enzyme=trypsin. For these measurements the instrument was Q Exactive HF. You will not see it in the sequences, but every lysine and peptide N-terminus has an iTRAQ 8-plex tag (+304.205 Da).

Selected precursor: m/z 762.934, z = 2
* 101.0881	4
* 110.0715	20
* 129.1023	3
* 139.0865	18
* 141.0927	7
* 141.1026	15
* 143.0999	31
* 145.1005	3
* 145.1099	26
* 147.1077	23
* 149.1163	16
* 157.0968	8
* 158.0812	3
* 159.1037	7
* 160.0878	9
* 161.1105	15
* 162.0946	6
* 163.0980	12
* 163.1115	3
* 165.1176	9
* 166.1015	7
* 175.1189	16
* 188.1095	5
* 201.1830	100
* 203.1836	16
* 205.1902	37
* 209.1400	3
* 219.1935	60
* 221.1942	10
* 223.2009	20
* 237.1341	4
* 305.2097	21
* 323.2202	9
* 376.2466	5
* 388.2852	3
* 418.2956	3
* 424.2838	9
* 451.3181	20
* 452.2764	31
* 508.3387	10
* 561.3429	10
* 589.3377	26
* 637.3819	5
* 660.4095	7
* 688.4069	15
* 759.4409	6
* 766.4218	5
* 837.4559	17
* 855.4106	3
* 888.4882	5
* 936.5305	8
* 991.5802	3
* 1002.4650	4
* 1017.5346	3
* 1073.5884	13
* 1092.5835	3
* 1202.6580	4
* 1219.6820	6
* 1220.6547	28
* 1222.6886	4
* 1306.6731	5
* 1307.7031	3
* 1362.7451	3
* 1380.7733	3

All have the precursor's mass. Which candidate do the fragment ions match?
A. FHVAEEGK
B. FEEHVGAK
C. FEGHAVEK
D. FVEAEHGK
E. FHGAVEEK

The answer is FHVAEEGK, option A.

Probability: 99%
Peaks accounted for:
  451.3181 y(1)
  508.3387 y(2)
  637.3819 y(3)
  766.4218 y(4)
  837.4559 y(5)
  936.5305 y(6)
  1073.5884 y(7)
  452.2764 b(1)
  589.3377 b(2)
  688.4069 b(3)
  759.4409 b(4)
  888.4882 b(5)
  1017.5346 b(6)
  424.2838 a(1)
  561.3429 a(2)
  660.4095 a(3)
  110.0715 imm(H)
  305.2097 cleaved tag